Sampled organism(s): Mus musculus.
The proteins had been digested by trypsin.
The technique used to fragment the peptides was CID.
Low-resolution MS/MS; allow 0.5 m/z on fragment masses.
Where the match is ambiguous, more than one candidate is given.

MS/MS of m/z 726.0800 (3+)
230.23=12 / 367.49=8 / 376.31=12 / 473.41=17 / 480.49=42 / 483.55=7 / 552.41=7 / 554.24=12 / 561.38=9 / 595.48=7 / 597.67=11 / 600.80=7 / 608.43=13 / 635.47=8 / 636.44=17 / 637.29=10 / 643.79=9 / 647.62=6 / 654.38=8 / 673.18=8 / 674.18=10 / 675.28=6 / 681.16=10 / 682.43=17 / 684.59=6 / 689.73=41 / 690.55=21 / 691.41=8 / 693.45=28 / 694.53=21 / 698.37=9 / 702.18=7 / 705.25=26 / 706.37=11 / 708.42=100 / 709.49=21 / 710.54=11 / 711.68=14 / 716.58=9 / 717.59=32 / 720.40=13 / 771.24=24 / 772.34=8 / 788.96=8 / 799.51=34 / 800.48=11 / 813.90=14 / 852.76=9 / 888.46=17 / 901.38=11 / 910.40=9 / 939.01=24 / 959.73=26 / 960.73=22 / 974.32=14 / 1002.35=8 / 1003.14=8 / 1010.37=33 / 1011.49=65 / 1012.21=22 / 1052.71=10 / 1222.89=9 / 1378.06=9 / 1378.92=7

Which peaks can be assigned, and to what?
{"367.49": "y2^2", "376.31": "y1", "473.41": "b3", "480.49": "y4^2", "483.55": "b7-H2O^2", "554.24": "y5^2", "597.67": "y6^2", "608.43": "a4", "636.44": "b4", "689.73": "y8^2", "716.58": "y2-NH3", "720.40": "precursor-H2O^3", "771.24": "y9^2", "799.51": "b5", "800.48": "b5 isotope", "852.76": "y10^2", "888.46": "y11^2", "901.38": "b12^2", "939.01": "y12^2", "959.73": "y4", "1378.06": "y8", "1378.92": "y8 isotope"}

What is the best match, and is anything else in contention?
(tmt)-ATAYYPSSFPEK(tmt)K(tmt)
Confidence: secure

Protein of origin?
Transmembrane protein 119 (Tmem119, Q8R138), residues 119 to 131.

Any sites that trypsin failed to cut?
1: after K12.

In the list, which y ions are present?
y1, y2, y4, y5, y6, y8, y9, y10, y11 and y12.